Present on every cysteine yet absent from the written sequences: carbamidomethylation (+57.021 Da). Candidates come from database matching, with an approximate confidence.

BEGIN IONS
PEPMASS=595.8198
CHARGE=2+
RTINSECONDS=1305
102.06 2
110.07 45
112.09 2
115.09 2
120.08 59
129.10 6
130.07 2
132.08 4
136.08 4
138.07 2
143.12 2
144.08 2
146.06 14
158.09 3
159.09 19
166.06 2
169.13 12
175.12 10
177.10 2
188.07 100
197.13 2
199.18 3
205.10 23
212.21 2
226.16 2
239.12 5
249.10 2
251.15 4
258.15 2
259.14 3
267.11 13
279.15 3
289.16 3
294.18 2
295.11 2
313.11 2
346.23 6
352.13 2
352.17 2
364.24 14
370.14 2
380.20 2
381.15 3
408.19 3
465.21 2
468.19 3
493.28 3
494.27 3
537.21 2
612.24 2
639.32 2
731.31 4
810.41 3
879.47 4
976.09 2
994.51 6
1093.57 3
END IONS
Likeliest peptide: PVDGNTIAFTR [80%]
Assigned peaks: 112.09 [immonium R-NH3] | 120.08 [immonium F] | 158.09 [y1-NH3] | 169.13 [a2] | 175.12 [y1] | 197.13 [b2] | 259.14 [y2-NH3] | 465.21 [b5-H2O] | 494.27 [y4] | 879.47 [y8] | 994.51 [y9] | 1093.57 [y10]

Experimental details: The study covers Rattus norvegicus and Clonorchis sinensis. Experimental condition: time: adult stage. enzyme=trypsin. The spectra were recorded on LTQ Orbitrap Elite.